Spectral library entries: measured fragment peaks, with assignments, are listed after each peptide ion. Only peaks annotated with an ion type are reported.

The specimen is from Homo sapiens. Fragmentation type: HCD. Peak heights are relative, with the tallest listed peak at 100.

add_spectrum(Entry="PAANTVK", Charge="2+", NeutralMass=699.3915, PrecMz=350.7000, Mz=[603.347,532.310,141.103,147.113,169.097,437.215,130.087,129.103,455.226,354.179,240.134,438.202,536.283,246.181,347.230,461.270,514.301,287.135,269.125,358.172,585.336,297.156,526.298,386.205,515.289,554.297,315.166,228.171,201.124], abundance=[100,72,34,28,24,21,20,18,10,8,8,7,6,6,5,5,4,4,4,4,3,3,2,2,1,1,1,1,1], assignment=["y6","y5","a2","y1","b2","b5-18","y1-17","y1-18","b5","b4","b3","b5-17","b6-18","y2","y3","y4","y5-18","internal ANT","internal ANT-18","internal AANT","y6-18","internal NTV-18","a6","internal ANTV","y5-17","b6","internal NTV","y2-18","internal TV"])
Reliability: strong

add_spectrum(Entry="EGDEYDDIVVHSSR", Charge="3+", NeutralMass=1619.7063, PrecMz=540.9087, Mz=[585.309,486.242,684.378,245.076,349.181,136.076,243.624,514.261,394.123,284.087,201.123,169.061,342.692,293.158,456.749,912.500,443.213,229.119,797.466,175.119,413.129,110.072,399.235,262.151,328.188,651.804,595.795,231.061,217.081,505.253,567.305,173.055,279.098,234.619,237.135,158.094,203.065], abundance=[100,93,79,42,32,31,27,26,24,24,24,21,18,17,15,15,13,13,12,11,11,7,7,6,5,5,4,4,4,4,4,3,3,3,3,2,2], assignment=["y5","y4","y6","internal DE","y3","Y immonium","y4^2+","y9^2+","internal YDD","b3-18","internal DI-28","b2-18","y6^2+","y5^2+","y8^2+","y8","internal DDIV","internal DI","y7","y1","b4-18","H immonium","y7^2+","y2","internal DIV","y11-17^2+","y10^2+","internal DD","internal DE-28","y9-18^2+","y5-18","internal GD","internal YD","y4-18^2+","internal VH","y1-17","internal DD-28"])
Reliability: very strong

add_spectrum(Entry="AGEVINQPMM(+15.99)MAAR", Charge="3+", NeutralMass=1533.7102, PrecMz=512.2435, Mz=[258.108,102.056,759.363,129.066,823.360,101.071,531.272,357.178,595.269,448.233,175.119,412.185,286.141,329.182,317.193,662.312,104.054,726.309,712.368,339.166,158.093,380.186,246.157,470.264,356.191], abundance=[100,89,84,74,63,55,53,52,52,51,41,37,30,26,26,21,20,20,17,13,12,12,11,11,10], assignment=["b3","E immonium","y7-64","b2","y7","a2","y5-64","b4","y5","y4","y1","y7^2+","internal GEV","a4","y3","y6-64","M immonium","y6","b7","b4-18","y1-17","y7-64^2+","y2","b5","internal INQ"])
Reliability: strong

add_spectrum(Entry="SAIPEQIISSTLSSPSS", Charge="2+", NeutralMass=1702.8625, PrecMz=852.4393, Mz=[290.135,377.168,739.399,185.093,581.331,965.482,272.160,1432.711,464.200,355.162,468.248,678.333,626.314,1397.716,1109.584,577.284,765.368,1327.706,1222.679,1396.729,1060.562,939.510,721.388,1414.744,608.305,1127.587,668.362,1240.682,193.083,1309.695,157.098,159.077,359.159,843.432,446.186,711.404,747.358,835.462,227.104,389.202], abundance=[100,23,23,13,13,12,10,10,9,9,8,8,8,7,6,6,6,6,6,5,5,5,5,5,4,4,4,4,4,2,2,2,2,2,2,2,2,1,1,1], assignment=["y3","y4","b7","internal SP","internal PEQII","y10","b3","y14","y5","internal PEQ","internal IPEQ","y7","b6","b14-17","b11-18","y6","y8","b13","b12-18","b14-18","y11-18","b9","b7-18","b14","b6-18","b11","internal PEQIIS","b12","y2","b13-18","internal SP-28","b2","y4-18","precursor-18^2+","y5-18","a7","y8-18","b8-17","internal PE","internal ISST"])
Reliability: very strong

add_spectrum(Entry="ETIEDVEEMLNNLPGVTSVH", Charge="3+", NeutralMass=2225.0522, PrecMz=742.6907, Mz=[696.366,348.687,156.076,342.176,443.224,945.400,326.170,669.308,599.317,541.298,213.087,570.240,259.092,243.133,231.097,229.093,1076.439,1058.442,355.197,1037.525,927.393,254.149,358.160,228.134,442.230,687.317,816.362,1020.509,255.146,798.340,155.081,455.217,678.358,923.492,215.138,473.188,372.121,1171.514,229.117,1133.583,201.123,588.250,203.102,200.139,245.077,241.081,344.142,344.183,390.132,1400.573], abundance=[100,27,20,16,14,14,12,11,10,10,9,9,9,8,8,8,8,8,8,7,7,7,7,6,6,6,5,5,5,4,4,4,4,4,4,4,4,4,3,3,3,3,3,3,3,3,3,2,2,2], assignment=["y7","y7^2+","y1","y3","y4","b8","b3-18","b6-18","y6","internal PGVTSV","b2-18","b5-18","internal EE","internal IE","b2","internal NN","b9","b9-18","internal PGVT","y10","b8-18","internal PGV","internal IED","internal LN","internal PGVTS","b6","b7","y10-17","y2","b7-18","internal PG","b4-18","y7-18","y9","internal TI","internal EDVE","internal EEM-18","b10-18","internal VE","y11-17","internal VT","b5","a2","internal LN-28","internal ED","internal EE-18","internal EDV","b3","internal EEM","b12-17"])
Reliability: very strong